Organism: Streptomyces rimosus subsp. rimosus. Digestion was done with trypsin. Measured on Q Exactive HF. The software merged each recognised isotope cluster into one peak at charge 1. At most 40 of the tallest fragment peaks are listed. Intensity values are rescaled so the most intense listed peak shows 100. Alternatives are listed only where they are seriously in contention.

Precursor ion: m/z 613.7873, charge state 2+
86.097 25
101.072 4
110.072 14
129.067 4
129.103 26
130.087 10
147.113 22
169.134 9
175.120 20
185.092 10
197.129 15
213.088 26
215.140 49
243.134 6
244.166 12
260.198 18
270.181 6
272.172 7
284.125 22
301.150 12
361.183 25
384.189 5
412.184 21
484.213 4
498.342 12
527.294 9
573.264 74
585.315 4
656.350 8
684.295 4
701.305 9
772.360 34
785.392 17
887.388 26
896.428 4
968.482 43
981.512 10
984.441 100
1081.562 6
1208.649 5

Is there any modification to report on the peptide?
Nope.

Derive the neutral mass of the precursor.
1225.560 Da, which is the difference m/z − 1.00728 multiplied by 2.

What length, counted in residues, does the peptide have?
It has 11 residues.

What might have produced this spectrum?
EIPDAQPDGER
Probability correct: 0.99
Runners-up: none in contention

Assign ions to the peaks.
m/z 86.097: imm(L/I)
m/z 101.072: imm(Q)
m/z 175.120: y1
m/z 185.092: internal PD-CO
m/z 213.088: internal PD
m/z 215.140: a2
m/z 243.134: b2
m/z 284.125: internal PDA
m/z 361.183: y3
m/z 412.184: internal PDAQ
m/z 484.213: y9-NH3++
m/z 573.264: y5
m/z 684.295: y6-NH3
m/z 772.360: y7
m/z 887.388: y8
m/z 984.441: y9

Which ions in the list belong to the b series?
b2.

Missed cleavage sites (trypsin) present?
The peptide contains none.